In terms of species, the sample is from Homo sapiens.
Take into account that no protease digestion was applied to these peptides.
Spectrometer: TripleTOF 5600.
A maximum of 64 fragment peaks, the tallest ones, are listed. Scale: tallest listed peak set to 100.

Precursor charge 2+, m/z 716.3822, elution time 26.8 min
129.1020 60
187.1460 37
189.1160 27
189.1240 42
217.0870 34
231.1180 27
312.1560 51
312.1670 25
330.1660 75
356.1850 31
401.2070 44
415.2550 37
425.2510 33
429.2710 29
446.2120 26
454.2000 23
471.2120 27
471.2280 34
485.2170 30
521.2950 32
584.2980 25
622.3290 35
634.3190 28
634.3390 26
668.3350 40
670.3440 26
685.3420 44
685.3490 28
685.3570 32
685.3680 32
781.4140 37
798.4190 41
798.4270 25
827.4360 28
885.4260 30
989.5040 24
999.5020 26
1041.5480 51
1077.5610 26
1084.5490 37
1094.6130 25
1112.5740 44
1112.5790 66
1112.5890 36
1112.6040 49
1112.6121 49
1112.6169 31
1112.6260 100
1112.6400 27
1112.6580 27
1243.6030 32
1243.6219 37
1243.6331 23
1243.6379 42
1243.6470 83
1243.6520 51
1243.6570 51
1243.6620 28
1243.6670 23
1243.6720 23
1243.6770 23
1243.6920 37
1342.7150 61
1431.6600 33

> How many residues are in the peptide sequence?
13 residues.

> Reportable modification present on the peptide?
No, none to report.

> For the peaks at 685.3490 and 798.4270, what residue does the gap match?
Peak-to-peak difference 113.0780; matches leucine or isoleucine (L/I), residue mass 113.0841.

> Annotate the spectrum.
ion	m/z
y2	189.1240
y6	634.3190
y9	989.5040
b3	330.1660
b6	685.3490
b7	798.4270
b9	1041.5480
b9²⁺	521.2950
b10	1112.5890
b11	1243.6331
b11²⁺	622.3290
b12	1342.7150
y10-H2O	1084.5490
b3-H2O	312.1560
b4-H2O	425.2510
b6-NH3	668.3350
b7-NH3	781.4140
b10-H2O	1094.6130
a2	187.1460
int. KDAM	446.2120
int. DLNQ	471.2120

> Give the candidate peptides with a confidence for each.
LTDLNQIKDAMVA (secure, 99%)